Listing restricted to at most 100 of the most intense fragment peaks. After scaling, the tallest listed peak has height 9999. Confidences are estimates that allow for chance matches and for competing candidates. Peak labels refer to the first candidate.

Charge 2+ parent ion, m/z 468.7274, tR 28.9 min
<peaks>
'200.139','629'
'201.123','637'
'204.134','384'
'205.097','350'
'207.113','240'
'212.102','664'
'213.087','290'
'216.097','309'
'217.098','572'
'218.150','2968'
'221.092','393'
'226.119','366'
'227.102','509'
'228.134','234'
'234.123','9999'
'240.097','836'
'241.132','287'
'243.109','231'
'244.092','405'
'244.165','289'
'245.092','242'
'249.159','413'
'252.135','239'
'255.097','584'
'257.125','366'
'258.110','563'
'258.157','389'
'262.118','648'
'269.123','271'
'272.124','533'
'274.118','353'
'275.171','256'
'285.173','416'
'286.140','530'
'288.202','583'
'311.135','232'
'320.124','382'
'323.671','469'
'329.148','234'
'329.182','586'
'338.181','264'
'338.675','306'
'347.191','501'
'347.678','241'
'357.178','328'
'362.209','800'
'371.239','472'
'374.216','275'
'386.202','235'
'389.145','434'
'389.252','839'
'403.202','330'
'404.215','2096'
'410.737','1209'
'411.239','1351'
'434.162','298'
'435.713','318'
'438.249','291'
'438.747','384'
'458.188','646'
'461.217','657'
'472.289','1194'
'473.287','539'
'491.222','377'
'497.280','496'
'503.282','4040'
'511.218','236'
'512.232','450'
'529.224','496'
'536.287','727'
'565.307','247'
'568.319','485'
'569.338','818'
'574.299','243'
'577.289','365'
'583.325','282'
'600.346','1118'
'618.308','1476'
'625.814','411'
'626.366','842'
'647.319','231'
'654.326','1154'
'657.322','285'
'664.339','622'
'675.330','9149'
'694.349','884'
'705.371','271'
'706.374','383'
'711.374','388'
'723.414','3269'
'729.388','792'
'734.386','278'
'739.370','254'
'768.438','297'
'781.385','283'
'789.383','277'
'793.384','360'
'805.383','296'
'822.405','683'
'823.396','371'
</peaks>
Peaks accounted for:
234.123 a2+
675.330 y7+
503.282 y5+
218.150 y2+
404.215 y4+
618.308 y6+
240.097 internal GEA-H2O
822.405 y8+
262.118 b2+
201.123 y2-NH3+
200.139 y2-H2O+
329.182 y3-H2O+
258.110 internal GEA
272.124 internal GDV
286.140 internal VGE
347.191 y3+
320.124 internal FGD
205.097 internal FG
357.178 internal VGEA
434.162 b4+
657.322 y7-H2O+
386.202 y4-H2O+
329.148 internal GDVG
Suggested sequence: (+57.02)-GFGDVGEAK 75%
Precursor neutral mass: 935.440 Da

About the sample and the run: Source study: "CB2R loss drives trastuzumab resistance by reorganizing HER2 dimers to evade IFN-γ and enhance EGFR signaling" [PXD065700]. Sample source (organism): Homo sapiens. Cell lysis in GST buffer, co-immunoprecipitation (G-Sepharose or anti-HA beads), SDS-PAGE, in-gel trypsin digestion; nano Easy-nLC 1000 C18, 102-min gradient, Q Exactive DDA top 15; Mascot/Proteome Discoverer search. The enzyme used for digestion was trypsin. The instrument was Q Exactive, and the fragmentation method was HCD.